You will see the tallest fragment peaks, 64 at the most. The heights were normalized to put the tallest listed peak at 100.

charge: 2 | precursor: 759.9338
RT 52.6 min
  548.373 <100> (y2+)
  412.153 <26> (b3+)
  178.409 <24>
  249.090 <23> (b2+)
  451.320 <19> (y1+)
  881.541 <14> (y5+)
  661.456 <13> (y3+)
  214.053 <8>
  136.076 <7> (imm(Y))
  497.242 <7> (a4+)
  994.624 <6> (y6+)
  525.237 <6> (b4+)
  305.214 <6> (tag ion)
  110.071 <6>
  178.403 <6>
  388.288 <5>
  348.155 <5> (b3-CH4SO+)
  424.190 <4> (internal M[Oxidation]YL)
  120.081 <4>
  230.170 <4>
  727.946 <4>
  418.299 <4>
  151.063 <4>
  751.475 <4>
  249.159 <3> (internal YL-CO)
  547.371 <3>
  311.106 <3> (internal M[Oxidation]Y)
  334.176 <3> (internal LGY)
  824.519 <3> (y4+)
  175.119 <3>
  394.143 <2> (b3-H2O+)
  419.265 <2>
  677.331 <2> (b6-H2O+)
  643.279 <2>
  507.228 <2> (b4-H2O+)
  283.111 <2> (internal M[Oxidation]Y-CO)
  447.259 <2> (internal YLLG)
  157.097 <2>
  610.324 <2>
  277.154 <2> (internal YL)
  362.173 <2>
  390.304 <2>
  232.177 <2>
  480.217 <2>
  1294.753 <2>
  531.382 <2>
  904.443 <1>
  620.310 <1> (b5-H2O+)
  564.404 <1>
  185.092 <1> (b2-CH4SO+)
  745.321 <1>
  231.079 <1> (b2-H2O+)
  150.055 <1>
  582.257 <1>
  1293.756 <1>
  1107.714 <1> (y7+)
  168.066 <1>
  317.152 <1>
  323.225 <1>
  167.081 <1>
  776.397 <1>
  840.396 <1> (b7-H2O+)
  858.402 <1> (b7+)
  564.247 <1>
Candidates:
1) TM[Oxidation]YLLGYIPK[TMTpro] | 99%
Calculated mass: 1517.8488 Da
Precursor error: +2.8 ppm
Matched intensity: 71%
Source protein: Coatomer subunit beta' (COPB2, P35606)

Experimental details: The biological material was derived from Homo sapiens. Protein cleavage by trypsin. Run on Orbitrap Fusion Lumos, fragmented with HCD.